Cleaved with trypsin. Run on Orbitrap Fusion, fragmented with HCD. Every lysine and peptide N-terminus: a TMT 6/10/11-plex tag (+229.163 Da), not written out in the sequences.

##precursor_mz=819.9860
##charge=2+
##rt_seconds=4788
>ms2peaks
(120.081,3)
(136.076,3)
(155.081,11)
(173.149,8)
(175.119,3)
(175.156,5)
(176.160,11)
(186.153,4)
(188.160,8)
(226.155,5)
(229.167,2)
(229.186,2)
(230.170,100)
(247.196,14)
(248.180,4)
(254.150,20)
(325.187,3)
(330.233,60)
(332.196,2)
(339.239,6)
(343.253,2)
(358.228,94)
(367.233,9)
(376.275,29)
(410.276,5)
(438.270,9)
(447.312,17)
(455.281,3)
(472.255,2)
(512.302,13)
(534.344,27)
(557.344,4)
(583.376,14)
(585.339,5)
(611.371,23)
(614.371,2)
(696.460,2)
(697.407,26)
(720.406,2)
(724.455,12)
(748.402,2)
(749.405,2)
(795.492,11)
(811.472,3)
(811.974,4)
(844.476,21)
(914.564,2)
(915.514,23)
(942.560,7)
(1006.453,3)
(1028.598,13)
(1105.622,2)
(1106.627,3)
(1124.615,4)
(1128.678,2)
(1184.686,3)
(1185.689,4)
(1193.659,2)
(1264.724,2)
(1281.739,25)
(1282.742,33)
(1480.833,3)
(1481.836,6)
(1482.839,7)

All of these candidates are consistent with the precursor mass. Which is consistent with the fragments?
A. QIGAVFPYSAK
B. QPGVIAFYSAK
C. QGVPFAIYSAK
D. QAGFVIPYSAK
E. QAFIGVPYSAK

B, which is QPGVIAFYSAK. Matched b and y ions: 8 for A, 17 for B, 10 for C, 8 for D and 8 for E.

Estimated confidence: 99%
Fragment matches: 376.275 y1 | 447.312 y2 | 534.344 y3 | 697.407 y4 | 844.476 y5 | 915.514 y6 | 1028.598 y7 | 1184.686 y9 | 1281.739 y10 | 358.228 b1 | 455.281 b2 | 512.302 b3 | 611.371 b4 | 724.455 b5 | 795.492 b6 | 942.560 b7 | 1105.622 b8 | 330.233 a1 | 583.376 a4 | 696.460 a5 | 914.564 a7 | 811.472 prec-NH3^2+ | 155.081 int PG | 254.150 int PGV | 332.196 int IAF | 367.233 int PGVI | 438.270 int PGVIA | 585.339 int PGVIAF | 120.081 immonium F | 136.076 immonium Y | 230.170 cleaved tag | 811.974 prec-NH3^2+ isotope | 1106.627 b8 isotope | 1185.689 y9 isotope | 1282.742 y10 isotope